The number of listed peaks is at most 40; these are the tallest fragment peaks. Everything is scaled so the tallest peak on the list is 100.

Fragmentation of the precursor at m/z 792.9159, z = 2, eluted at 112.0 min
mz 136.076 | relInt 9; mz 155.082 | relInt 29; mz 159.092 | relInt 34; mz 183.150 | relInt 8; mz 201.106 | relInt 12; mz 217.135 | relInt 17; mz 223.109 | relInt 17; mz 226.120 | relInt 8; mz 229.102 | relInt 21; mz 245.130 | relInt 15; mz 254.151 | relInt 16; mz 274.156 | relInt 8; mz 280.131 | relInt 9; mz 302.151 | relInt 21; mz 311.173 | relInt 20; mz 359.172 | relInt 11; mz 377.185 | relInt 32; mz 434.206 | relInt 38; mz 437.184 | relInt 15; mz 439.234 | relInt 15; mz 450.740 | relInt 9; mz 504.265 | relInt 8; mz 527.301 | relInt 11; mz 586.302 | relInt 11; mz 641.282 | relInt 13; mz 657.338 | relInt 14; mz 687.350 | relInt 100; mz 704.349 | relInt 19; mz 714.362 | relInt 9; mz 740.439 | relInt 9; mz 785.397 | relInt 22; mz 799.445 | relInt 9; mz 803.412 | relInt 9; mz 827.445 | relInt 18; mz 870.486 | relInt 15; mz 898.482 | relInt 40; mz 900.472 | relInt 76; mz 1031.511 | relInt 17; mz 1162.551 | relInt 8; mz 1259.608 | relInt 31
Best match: APGVGGAFAGIPGVGPFGG [0.90]
Molecular formula: C74H109N19O20
Mass error: +4.8 ppm
Backbone bonds with an ion: 8 of 18
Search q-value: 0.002
Protein match: Elastin (ELN, P15502)
Position in protein: 179-197
Identified fragments:
| m/z | ion |
|---|---|
| 687.350 | y8+ |
| 898.482 | b11+ |
| 434.206 | y5+ |
| 377.185 | y4+ |
| 785.397 | b10+ |
| 302.151 | GPF internal |
| 311.173 | PGVG internal |
| 254.151 | PGV internal |
| 439.234 | b6+ |
| 870.486 | a11+ |
| 657.338 | b8+ |
| 359.172 | y4-H2O+ |
| 280.131 | y3+ |
| 226.120 | b3+ |

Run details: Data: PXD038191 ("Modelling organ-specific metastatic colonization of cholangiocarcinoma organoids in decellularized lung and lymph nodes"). The sample material stems from Homo sapiens. Recorded for this sample: material: decellularized lung tissue. Enzymatic digestion was performed using trypsin. Spectra from Orbitrap Fusion Lumos, fragmentation method HCD.